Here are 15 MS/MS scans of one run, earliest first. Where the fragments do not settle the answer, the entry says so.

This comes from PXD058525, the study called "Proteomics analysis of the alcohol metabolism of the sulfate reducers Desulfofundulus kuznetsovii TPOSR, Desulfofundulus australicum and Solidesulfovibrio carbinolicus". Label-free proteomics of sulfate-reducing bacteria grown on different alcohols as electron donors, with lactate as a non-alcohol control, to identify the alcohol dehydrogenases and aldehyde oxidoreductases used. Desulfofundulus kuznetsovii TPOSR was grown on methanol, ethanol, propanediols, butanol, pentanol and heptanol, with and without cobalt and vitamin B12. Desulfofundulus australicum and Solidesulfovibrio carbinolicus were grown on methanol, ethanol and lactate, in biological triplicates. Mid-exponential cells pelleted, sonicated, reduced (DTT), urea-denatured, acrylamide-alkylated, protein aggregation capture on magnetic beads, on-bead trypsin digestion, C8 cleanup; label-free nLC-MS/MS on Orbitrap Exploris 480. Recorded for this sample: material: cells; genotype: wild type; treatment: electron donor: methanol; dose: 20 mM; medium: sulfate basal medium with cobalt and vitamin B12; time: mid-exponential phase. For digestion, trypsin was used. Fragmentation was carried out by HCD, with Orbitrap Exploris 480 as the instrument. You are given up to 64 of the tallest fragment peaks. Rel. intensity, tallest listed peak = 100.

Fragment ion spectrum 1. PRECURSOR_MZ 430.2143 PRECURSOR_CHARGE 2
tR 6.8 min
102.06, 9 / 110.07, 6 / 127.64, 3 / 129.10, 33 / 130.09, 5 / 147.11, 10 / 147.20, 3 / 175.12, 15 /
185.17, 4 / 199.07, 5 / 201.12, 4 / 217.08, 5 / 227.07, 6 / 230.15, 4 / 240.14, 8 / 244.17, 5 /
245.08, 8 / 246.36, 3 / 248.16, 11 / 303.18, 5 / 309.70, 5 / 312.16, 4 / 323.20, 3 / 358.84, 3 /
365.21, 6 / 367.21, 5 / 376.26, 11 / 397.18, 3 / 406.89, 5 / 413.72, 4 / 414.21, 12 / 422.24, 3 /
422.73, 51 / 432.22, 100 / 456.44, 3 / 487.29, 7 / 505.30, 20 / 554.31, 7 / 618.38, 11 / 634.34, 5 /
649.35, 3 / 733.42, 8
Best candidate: no confident match

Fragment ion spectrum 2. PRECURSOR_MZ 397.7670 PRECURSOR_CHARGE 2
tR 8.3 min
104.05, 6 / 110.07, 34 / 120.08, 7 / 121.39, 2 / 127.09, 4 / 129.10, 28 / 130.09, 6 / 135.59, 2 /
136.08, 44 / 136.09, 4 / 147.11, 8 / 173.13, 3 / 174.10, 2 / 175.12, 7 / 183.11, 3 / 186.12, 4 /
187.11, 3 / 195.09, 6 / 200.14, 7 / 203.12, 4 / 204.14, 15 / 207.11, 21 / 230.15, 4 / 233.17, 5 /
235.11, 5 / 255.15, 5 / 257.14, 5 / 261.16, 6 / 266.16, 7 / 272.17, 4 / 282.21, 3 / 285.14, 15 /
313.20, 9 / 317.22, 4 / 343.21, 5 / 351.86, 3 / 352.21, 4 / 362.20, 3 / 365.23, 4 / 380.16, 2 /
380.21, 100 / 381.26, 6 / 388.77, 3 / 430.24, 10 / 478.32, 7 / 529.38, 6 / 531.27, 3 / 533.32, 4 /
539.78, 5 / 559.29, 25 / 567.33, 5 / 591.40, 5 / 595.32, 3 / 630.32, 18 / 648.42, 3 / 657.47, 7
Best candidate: HKVLIGK
Est. probability: 95%
Molecular formula: C37H67N11O8
Explained peaks:
104.05, 6 [unassigned] / 110.07, 34 [Imm-H] / 120.08, 7 [unassigned] / 121.39, 2 [unassigned] / 127.09, 4 [unassigned] / 129.10, 28 [y1-H2O] / 130.09, 6 [y1-NH3] / 135.59, 2 [unassigned] /
136.08, 44 [unassigned] / 136.09, 4 [unassigned] / 147.11, 8 [y1] / 173.13, 3 [unassigned] / 174.10, 2 [unassigned] / 175.12, 7 [unassigned] / 183.11, 3 [unassigned] / 186.12, 4 [y2-H2O] /
187.11, 3 [y2-NH3] / 195.09, 6 [unassigned] / 200.14, 7 [unassigned] / 203.12, 4 [unassigned] / 204.14, 15 [y2] / 207.11, 21 [unassigned] / 230.15, 4 [unassigned] / 233.17, 5 [unassigned] /
235.11, 5 [unassigned] / 255.15, 5 [unassigned] / 257.14, 5 [unassigned] / 261.16, 6 [unassigned] / 266.16, 7 [b2] / 272.17, 4 [unassigned] / 282.21, 3 [unassigned] / 285.14, 15 [unassigned] /
313.20, 9 [unassigned] / 317.22, 4 [y3] / 343.21, 5 [unassigned] / 351.86, 3 [unassigned] / 352.21, 4 [unassigned] / 362.20, 3 [unassigned] / 365.23, 4 [b3] / 380.16, 2 [unassigned] /
380.21, 100 [unassigned] / 381.26, 6 [unassigned] / 388.77, 3 [precursor-H2O^2] / 430.24, 10 [unassigned] / 478.32, 7 [b4] / 529.38, 6 [y5] / 531.27, 3 [unassigned] / 533.32, 4 [unassigned] /
539.78, 5 [unassigned] / 559.29, 25 [unassigned] / 567.33, 5 [unassigned] / 591.40, 5 [b5] / 595.32, 3 [unassigned] / 630.32, 18 [unassigned] / 648.42, 3 [b6] / 657.47, 7 [y6]

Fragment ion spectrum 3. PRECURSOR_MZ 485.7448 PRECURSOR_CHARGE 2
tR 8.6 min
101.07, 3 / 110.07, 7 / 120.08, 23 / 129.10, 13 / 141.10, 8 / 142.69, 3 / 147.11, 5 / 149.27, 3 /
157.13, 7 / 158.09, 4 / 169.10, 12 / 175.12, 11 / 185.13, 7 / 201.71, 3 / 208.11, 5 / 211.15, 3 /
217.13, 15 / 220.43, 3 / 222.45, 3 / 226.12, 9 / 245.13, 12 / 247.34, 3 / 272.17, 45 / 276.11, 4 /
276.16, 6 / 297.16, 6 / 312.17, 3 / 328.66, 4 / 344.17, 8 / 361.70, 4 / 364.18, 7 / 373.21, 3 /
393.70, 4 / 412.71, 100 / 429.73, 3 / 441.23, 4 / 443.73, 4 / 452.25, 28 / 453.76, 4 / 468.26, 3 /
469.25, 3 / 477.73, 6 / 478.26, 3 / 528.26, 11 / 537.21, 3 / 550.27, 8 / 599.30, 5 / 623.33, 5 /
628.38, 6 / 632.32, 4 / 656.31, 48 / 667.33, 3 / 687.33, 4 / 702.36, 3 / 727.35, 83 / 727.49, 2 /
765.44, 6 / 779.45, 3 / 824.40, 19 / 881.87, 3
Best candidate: unassigned

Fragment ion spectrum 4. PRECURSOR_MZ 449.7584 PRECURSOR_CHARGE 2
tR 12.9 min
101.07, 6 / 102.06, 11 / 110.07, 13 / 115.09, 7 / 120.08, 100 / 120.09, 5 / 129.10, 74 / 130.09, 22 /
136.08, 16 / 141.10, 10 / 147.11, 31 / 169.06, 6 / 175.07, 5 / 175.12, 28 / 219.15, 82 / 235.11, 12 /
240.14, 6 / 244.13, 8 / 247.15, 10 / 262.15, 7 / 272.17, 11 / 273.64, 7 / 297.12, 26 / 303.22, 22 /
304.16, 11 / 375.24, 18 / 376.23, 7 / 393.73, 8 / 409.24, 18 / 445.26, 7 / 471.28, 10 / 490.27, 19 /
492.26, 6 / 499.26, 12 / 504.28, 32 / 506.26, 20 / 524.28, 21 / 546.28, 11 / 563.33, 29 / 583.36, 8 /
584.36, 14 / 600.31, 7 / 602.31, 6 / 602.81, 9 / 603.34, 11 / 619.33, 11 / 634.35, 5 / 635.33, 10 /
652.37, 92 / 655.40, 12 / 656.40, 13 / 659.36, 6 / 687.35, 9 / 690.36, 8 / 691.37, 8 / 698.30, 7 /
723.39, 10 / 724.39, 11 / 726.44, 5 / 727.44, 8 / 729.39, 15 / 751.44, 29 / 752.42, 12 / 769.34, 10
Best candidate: FVKDYVK
Est. probability: 80%
Explained peaks:
101.07, 6 [unassigned] / 102.06, 11 [unassigned] / 110.07, 13 [unassigned] / 115.09, 7 [unassigned] / 120.08, 100 [Imm-F] / 120.09, 5 [unassigned] / 129.10, 74 [y1-H2O] / 130.09, 22 [y1-NH3] /
136.08, 16 [Imm-Y] / 141.10, 10 [unassigned] / 147.11, 31 [y1] / 169.06, 6 [unassigned] / 175.07, 5 [unassigned] / 175.12, 28 [unassigned] / 219.15, 82 [a2] / 235.11, 12 [unassigned] /
240.14, 6 [unassigned] / 244.13, 8 [internal KD] / 247.15, 10 [b2] / 262.15, 7 [unassigned] / 272.17, 11 [unassigned] / 273.64, 7 [unassigned] / 297.12, 26 [unassigned] / 303.22, 22 [unassigned] /
304.16, 11 [unassigned] / 375.24, 18 [unassigned] / 376.23, 7 [y6^2] / 393.73, 8 [unassigned] / 409.24, 18 [unassigned] / 445.26, 7 [unassigned] / 471.28, 10 [unassigned] / 490.27, 19 [b4] /
492.26, 6 [unassigned] / 499.26, 12 [unassigned] / 504.28, 32 [unassigned] / 506.26, 20 [y4-H2O] / 524.28, 21 [y4] / 546.28, 11 [unassigned] / 563.33, 29 [unassigned] / 583.36, 8 [unassigned] /
584.36, 14 [unassigned] / 600.31, 7 [unassigned] / 602.31, 6 [unassigned] / 602.81, 9 [unassigned] / 603.34, 11 [unassigned] / 619.33, 11 [unassigned] / 634.35, 5 [y5-H2O] / 635.33, 10 [b5-H2O] /
652.37, 92 [y5] / 655.40, 12 [unassigned] / 656.40, 13 [unassigned] / 659.36, 6 [unassigned] / 687.35, 9 [unassigned] / 690.36, 8 [unassigned] / 691.37, 8 [unassigned] / 698.30, 7 [unassigned] /
723.39, 10 [unassigned] / 724.39, 11 [unassigned] / 726.44, 5 [unassigned] / 727.44, 8 [unassigned] / 729.39, 15 [unassigned] / 751.44, 29 [y6] / 752.42, 12 [unassigned] / 769.34, 10 [unassigned]
Probably mixed in: RNLDTSVYKPR [z=3] - 175.12 [y1], 272.17 [y2], 499.26 [b4], 563.33 [y4], 600.31 [b5], 687.35 [b6]

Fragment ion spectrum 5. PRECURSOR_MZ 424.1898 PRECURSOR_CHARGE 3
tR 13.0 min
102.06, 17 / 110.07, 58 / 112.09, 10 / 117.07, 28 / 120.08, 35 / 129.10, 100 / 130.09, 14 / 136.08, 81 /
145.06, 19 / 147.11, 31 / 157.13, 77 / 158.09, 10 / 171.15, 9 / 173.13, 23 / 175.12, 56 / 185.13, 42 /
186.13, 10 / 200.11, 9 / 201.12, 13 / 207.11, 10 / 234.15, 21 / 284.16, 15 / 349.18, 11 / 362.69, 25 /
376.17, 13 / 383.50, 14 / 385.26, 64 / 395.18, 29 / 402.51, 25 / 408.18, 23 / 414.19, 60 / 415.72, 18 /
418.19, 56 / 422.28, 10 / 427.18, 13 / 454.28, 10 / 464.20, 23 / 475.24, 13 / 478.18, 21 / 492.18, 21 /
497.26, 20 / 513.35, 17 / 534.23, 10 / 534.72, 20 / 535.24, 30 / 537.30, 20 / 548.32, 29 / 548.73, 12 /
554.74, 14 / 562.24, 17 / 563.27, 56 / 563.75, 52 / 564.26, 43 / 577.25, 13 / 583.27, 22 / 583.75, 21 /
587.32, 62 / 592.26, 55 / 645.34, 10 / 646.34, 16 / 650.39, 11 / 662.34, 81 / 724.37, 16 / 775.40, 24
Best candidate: unknown

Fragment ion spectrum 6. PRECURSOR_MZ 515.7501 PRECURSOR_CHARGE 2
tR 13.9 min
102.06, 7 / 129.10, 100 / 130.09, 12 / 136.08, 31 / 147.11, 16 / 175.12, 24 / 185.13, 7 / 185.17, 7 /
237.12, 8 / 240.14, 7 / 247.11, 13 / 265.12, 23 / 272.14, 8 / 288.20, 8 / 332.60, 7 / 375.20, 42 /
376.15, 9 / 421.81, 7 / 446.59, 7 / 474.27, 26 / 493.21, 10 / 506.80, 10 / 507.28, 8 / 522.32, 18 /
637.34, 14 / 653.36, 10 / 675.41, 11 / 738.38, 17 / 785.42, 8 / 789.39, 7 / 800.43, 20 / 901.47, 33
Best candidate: EYTYVGGNK
Est. probability: 98%
Molecular formula: C46H67N11O16
Explained peaks:
102.06, 7 [a1] / 129.10, 100 [y1-H2O] / 130.09, 12 [y1-NH3] / 136.08, 31 [Imm-Y] / 147.11, 16 [y1] / 175.12, 24 [unassigned] / 185.13, 7 [unassigned] / 185.17, 7 [unassigned] /
237.12, 8 [unassigned] / 240.14, 7 [unassigned] / 247.11, 13 [unassigned] / 265.12, 23 [a2] / 272.14, 8 [unassigned] / 288.20, 8 [unassigned] / 332.60, 7 [unassigned] / 375.20, 42 [y4] /
376.15, 9 [b3-H2O] / 421.81, 7 [unassigned] / 446.59, 7 [unassigned] / 474.27, 26 [y5] / 493.21, 10 [unassigned] / 506.80, 10 [unassigned] / 507.28, 8 [unassigned] / 522.32, 18 [unassigned] /
637.34, 14 [y6] / 653.36, 10 [unassigned] / 675.41, 11 [unassigned] / 738.38, 17 [y7] / 785.42, 8 [unassigned] / 789.39, 7 [unassigned] / 800.43, 20 [unassigned] / 901.47, 33 [unassigned]

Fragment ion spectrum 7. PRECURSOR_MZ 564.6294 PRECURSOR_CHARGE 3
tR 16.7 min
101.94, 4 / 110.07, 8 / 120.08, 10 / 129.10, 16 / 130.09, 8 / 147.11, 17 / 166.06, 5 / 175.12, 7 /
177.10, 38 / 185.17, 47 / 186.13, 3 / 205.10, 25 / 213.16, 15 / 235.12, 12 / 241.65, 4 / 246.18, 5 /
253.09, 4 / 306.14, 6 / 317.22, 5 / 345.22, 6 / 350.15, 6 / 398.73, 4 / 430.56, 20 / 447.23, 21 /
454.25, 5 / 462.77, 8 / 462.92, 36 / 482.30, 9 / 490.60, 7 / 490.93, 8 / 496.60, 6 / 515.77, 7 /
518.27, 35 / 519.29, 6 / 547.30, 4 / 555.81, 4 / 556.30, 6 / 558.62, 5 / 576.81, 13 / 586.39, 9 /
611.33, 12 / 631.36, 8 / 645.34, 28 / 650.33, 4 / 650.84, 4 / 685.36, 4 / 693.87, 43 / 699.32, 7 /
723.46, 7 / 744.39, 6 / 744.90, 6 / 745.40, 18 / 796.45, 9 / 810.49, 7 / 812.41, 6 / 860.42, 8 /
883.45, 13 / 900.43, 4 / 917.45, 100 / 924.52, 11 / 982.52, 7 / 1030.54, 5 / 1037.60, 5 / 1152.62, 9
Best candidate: no peptide assigned
Several fragments fit a peptide of similar m/z: GFNSHGVIAVK [z=2] - 147.11 [y1], 205.10 [b2], 246.18 [y2], 317.22 [y3], 586.39 [y6], 699.32 [b7], 810.49 [y8], 812.41 [b8], 883.45 [b9]

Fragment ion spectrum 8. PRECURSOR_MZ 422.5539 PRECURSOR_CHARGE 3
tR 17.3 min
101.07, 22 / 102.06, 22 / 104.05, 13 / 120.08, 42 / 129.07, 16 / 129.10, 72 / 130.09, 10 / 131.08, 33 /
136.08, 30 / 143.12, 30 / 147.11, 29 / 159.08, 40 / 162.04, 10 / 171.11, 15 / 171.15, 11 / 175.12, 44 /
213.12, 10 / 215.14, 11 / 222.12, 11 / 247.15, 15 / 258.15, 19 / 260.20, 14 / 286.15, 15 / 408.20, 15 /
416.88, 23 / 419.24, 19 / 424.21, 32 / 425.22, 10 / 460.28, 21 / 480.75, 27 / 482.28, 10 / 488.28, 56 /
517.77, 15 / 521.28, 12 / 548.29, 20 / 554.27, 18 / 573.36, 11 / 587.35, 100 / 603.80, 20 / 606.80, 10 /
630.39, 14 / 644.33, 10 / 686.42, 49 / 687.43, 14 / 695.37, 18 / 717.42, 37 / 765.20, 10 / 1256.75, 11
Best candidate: RREEFEIMR
Est. probability: 85%
Molecular formula: C53H88N18O16S
Explained peaks:
101.07, 22 [unassigned] / 102.06, 22 [Imm-E] / 104.05, 13 [Imm-M] / 120.08, 42 [Imm-F] / 129.07, 16 [unassigned] / 129.10, 72 [unassigned] / 130.09, 10 [unassigned] / 131.08, 33 [unassigned] /
136.08, 30 [unassigned] / 143.12, 30 [unassigned] / 147.11, 29 [unassigned] / 159.08, 40 [unassigned] / 162.04, 10 [unassigned] / 171.11, 15 [unassigned] / 171.15, 11 [unassigned] / 175.12, 44 [y1] /
213.12, 10 [unassigned] / 215.14, 11 [unassigned] / 222.12, 11 [unassigned] / 247.15, 15 [unassigned] / 258.15, 19 [unassigned] / 260.20, 14 [unassigned] / 286.15, 15 [b4^2] / 408.20, 15 [unassigned] /
416.88, 23 [precursor-NH3^3] / 419.24, 19 [y3] / 424.21, 32 [b6^2] / 425.22, 10 [b3-NH3] / 460.28, 21 [unassigned] / 480.75, 27 [b7^2] / 482.28, 10 [unassigned] / 488.28, 56 [unassigned] /
517.77, 15 [unassigned] / 521.28, 12 [unassigned] / 548.29, 20 [y4] / 554.27, 18 [b4-NH3] / 573.36, 11 [unassigned] / 587.35, 100 [unassigned] / 603.80, 20 [unassigned] / 606.80, 10 [unassigned] /
630.39, 14 [unassigned] / 644.33, 10 [unassigned] / 686.42, 49 [unassigned] / 687.43, 14 [unassigned] / 695.37, 18 [y5] / 717.42, 37 [unassigned] / 765.20, 10 [unassigned] / 1256.75, 11 [unassigned]

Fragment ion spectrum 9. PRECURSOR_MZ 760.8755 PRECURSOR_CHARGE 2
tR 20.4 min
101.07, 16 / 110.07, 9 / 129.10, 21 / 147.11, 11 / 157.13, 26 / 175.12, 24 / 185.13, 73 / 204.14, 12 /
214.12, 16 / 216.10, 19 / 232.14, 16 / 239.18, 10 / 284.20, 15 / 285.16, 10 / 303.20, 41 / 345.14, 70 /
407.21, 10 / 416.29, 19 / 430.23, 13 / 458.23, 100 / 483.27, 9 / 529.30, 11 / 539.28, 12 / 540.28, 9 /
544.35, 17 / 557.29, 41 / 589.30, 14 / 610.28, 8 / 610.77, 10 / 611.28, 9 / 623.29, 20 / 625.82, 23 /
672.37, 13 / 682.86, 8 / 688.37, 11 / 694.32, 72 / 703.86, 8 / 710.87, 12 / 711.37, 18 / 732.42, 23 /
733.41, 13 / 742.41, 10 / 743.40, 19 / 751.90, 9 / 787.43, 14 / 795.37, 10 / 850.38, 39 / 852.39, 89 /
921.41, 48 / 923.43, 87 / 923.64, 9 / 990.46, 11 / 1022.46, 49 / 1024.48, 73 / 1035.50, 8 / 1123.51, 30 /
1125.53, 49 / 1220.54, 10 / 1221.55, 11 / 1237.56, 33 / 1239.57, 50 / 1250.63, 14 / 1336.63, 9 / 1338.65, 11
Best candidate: unassigned

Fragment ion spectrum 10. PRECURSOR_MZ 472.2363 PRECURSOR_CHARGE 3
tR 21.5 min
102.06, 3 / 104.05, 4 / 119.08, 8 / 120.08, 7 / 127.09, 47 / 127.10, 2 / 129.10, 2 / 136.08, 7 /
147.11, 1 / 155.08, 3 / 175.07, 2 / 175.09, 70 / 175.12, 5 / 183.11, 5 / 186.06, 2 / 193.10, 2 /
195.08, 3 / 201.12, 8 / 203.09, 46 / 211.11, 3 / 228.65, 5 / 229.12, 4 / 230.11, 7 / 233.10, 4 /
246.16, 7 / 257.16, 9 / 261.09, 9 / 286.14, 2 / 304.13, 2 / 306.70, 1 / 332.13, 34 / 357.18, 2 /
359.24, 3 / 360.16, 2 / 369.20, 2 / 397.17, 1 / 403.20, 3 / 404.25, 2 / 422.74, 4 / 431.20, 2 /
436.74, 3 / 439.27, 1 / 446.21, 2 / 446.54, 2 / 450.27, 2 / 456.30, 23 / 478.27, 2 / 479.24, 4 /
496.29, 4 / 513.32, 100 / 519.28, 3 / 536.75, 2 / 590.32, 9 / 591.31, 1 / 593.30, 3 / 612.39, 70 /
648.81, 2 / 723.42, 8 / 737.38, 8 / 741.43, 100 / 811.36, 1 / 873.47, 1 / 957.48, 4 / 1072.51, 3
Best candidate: unassigned
Several fragments fit a peptide of similar m/z: AMEVGPLAR [z=2] - 175.12 [y1], 203.09 [b2], 246.16 [y2], 332.13 [b3], 431.20 [b4], 456.30 [y4], 513.32 [y5], 612.39 [y6], 741.43 [y7]

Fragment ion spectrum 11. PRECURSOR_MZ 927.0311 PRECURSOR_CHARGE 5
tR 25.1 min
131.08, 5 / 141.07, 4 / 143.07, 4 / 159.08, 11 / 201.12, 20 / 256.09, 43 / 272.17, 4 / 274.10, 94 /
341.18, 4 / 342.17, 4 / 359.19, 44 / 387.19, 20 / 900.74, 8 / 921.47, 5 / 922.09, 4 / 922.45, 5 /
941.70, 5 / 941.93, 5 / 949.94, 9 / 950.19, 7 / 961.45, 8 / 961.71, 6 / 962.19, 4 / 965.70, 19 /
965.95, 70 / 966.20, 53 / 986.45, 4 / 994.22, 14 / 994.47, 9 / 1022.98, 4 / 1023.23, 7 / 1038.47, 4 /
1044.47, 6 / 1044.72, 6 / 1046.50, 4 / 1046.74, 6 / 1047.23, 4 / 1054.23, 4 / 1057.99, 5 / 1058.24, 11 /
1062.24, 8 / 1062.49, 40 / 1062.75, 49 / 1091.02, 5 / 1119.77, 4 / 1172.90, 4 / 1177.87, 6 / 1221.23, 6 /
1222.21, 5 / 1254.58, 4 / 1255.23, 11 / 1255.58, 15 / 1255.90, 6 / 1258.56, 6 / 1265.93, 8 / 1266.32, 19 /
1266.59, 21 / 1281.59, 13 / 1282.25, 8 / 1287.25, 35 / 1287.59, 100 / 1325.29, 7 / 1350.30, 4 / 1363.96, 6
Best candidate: unknown

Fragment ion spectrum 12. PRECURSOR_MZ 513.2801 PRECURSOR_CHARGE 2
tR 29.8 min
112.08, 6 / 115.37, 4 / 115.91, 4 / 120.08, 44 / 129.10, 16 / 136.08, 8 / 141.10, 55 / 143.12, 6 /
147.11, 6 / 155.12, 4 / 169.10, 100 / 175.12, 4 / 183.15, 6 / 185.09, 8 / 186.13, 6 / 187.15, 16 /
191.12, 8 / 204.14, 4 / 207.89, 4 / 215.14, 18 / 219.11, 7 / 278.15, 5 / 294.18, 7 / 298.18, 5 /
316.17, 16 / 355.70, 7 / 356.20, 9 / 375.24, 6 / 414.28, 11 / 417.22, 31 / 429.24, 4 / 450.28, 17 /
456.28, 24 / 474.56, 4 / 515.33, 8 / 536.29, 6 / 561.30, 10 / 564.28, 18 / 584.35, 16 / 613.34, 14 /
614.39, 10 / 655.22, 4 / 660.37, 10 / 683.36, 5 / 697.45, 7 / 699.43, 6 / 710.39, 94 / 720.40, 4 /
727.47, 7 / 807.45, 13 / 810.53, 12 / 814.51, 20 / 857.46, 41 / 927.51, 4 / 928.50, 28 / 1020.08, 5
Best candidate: FAFVADSIR
Est. probability: 85%
Molecular formula: C48H72N12O13
Explained peaks:
112.08, 6 [unassigned] / 115.37, 4 [unassigned] / 115.91, 4 [unassigned] / 120.08, 44 [Imm-F] / 129.10, 16 [unassigned] / 136.08, 8 [unassigned] / 141.10, 55 [unassigned] / 143.12, 6 [unassigned] /
147.11, 6 [unassigned] / 155.12, 4 [unassigned] / 169.10, 100 [unassigned] / 175.12, 4 [y1] / 183.15, 6 [unassigned] / 185.09, 8 [unassigned] / 186.13, 6 [unassigned] / 187.15, 16 [unassigned] /
191.12, 8 [a2] / 204.14, 4 [unassigned] / 207.89, 4 [unassigned] / 215.14, 18 [unassigned] / 219.11, 7 [b2] / 278.15, 5 [unassigned] / 294.18, 7 [unassigned] / 298.18, 5 [unassigned] /
316.17, 16 [unassigned] / 355.70, 7 [unassigned] / 356.20, 9 [unassigned] / 375.24, 6 [y3] / 414.28, 11 [unassigned] / 417.22, 31 [unassigned] / 429.24, 4 [unassigned] / 450.28, 17 [unassigned] /
456.28, 24 [unassigned] / 474.56, 4 [unassigned] / 515.33, 8 [unassigned] / 536.29, 6 [b5] / 561.30, 10 [y5] / 564.28, 18 [unassigned] / 584.35, 16 [unassigned] / 613.34, 14 [unassigned] /
614.39, 10 [unassigned] / 655.22, 4 [unassigned] / 660.37, 10 [y6] / 683.36, 5 [unassigned] / 697.45, 7 [unassigned] / 699.43, 6 [unassigned] / 710.39, 94 [unassigned] / 720.40, 4 [unassigned] /
727.47, 7 [unassigned] / 807.45, 13 [y7] / 810.53, 12 [unassigned] / 814.51, 20 [unassigned] / 857.46, 41 [unassigned] / 927.51, 4 [unassigned] / 928.50, 28 [unassigned] / 1020.08, 5 [unassigned]

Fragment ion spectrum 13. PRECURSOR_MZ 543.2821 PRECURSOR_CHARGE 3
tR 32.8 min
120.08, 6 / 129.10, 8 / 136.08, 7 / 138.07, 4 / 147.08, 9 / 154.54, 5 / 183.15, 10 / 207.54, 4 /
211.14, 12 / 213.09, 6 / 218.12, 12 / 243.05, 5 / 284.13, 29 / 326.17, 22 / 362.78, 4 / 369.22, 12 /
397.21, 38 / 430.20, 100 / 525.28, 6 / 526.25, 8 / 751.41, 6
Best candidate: not identified

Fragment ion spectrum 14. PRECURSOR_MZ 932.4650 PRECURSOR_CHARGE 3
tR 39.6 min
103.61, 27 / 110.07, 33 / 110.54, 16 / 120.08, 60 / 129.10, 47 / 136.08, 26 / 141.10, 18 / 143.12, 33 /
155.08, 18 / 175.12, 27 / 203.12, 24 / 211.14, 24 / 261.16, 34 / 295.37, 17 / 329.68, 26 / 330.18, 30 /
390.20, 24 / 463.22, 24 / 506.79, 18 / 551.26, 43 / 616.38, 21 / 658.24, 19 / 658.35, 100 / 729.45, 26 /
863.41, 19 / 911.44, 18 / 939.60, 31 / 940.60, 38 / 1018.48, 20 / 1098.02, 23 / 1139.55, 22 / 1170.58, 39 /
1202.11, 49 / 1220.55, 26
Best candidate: unassigned

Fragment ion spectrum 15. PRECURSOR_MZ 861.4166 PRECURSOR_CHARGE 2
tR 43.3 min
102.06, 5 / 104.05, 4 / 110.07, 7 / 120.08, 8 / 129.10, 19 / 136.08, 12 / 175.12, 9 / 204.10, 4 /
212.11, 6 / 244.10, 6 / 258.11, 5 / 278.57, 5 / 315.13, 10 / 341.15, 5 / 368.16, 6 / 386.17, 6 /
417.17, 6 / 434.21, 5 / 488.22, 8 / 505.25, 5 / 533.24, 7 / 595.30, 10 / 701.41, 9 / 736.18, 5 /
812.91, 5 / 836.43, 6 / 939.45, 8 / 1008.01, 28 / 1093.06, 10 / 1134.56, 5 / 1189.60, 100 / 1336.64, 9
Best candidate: AGGEAFPEFDAVAVWR
Est. probability: 80%
Explained peaks:
102.06, 5 [Imm-E] / 104.05, 4 [unassigned] / 110.07, 7 [unassigned] / 120.08, 8 [Imm-F] / 129.10, 19 [unassigned] / 136.08, 12 [unassigned] / 175.12, 9 [y1] / 204.10, 4 [unassigned] /
212.11, 6 [unassigned] / 244.10, 6 [internal GGE] / 258.11, 5 [internal GEA] / 278.57, 5 [unassigned] / 315.13, 10 [b4] / 341.15, 5 [unassigned] / 368.16, 6 [b5-H2O] / 386.17, 6 [b5] /
417.17, 6 [unassigned] / 434.21, 5 [unassigned] / 488.22, 8 [unassigned] / 505.25, 5 [a6] / 533.24, 7 [b6] / 595.30, 10 [y10^2] / 701.41, 9 [y6] / 736.18, 5 [unassigned] /
812.91, 5 [unassigned] / 836.43, 6 [unassigned] / 939.45, 8 [unassigned] / 1008.01, 28 [unassigned] / 1093.06, 10 [unassigned] / 1134.56, 5 [unassigned] / 1189.60, 100 [y10] / 1336.64, 9 [unassigned]